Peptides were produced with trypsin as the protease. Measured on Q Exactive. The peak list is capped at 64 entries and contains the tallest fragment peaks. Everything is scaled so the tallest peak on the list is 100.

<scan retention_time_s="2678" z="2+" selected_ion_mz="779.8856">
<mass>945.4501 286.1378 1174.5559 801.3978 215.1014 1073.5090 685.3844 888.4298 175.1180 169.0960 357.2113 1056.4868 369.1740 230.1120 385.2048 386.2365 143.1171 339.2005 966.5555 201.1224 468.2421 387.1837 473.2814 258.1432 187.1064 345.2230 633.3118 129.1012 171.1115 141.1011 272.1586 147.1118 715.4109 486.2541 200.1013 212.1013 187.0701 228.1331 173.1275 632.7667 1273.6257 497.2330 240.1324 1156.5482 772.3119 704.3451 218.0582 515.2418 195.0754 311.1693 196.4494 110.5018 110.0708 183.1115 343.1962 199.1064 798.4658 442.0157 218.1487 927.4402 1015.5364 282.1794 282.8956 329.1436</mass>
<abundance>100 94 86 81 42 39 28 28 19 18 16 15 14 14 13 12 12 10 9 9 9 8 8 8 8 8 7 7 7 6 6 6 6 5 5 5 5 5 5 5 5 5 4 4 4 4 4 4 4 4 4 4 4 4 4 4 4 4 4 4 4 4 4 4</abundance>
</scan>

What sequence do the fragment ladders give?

Precursor neutral mass is 1557.757 Da (m/z 779.8856, charge state 2+).

Stepping through the y ions from the C-terminus, beginning from water plus a proton (19.018):
y1 175.1180: +156.1002 = R
y3 345.2230: +170.1050 = a gap, perhaps A + V, or G + L/I
y(n) 473.2814: +128.0584 = a gap, perhaps Q, or A + G
y(n) 633.3118: +160.0304 = C(+57.02)
y(n) 704.3451: +71.0333 = A
y(n) 801.3978: +97.0527 = P
y(n) 888.4298: +87.0320 = S
y(n) 945.4501: +57.0203 = G
y(n) 1073.5090: +128.0589 = Q
y(n) 1174.5559: +101.0469 = T
y(n) 1273.6257: +99.0698 = V
End of the y ladder to MH+: 285.14 = a gap, perhaps E + R, or V + W

b ladder from the N-terminus, baseline proton = 1.007:
b2 215.1014: +214.0941 = a gap, perhaps D + V
b3 286.1378: +71.0364 = A
b4 385.2048: +99.0670 = V
b5 486.2541: +101.0493 = T

Together the steps give [gap 214.0941]AVTQGSPAC[Carbamidomethyl][gap 128.0584][gap 170.1050]R, with each open stretch written as its mass.

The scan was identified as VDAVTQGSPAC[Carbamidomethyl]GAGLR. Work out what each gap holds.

214.0941 Da is VD, whose residues add up to 214.095.
128.0584 Da is GA, whose residues add up to 128.059.
170.1050 Da is GL, whose residues add up to 170.106.
Peptide mass: 1557.757 Da (calculated).

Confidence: 0.99
Ion assignments: 141.10 (int. PA-CO), 143.12 (int. AV-CO), 169.10 (int. PA), 171.11 (int. AV), 173.13 (int. VT-CO), 175.12 (y_1), 183.11 (int. VT-H2O), 187.07 (int. DA), 187.11 (a_2), 201.12 (int. VT), 212.10 (int. TQ-H2O), 215.10 (b_2), 218.06 (int. C[Carbamidomethyl]G), 230.11 (int. TQ), 258.14 (a_3), 272.16 (int. AVT), 286.14 (b_3), 345.22 (y_3), 357.21 (a_4), 385.20 (b_4), 387.18 (int. DAVT), 468.24 (b_5-H2O), 473.28 (y_5), 486.25 (b_5), 633.31 (y_6), 704.35 (y_7), 801.40 (y_8), 888.43 (y_9), 927.44 (y_10-H2O), 945.45 (y_10), 1056.49 (y_11-NH3), 1073.51 (y_11), 1156.55 (y_12-H2O), 1174.56 (y_12), 1273.63 (y_13)
Another precursor seems to contribute: AQEEEHGGEATETPAIPTTPAAK [z=3] - 147.11 (y_1), 200.10 (b_2), 218.15 (y_2), 329.14 (b_3), 386.24 (y_4), 685.38 (y_7), 798.47 (y_8), 966.56 (y_10)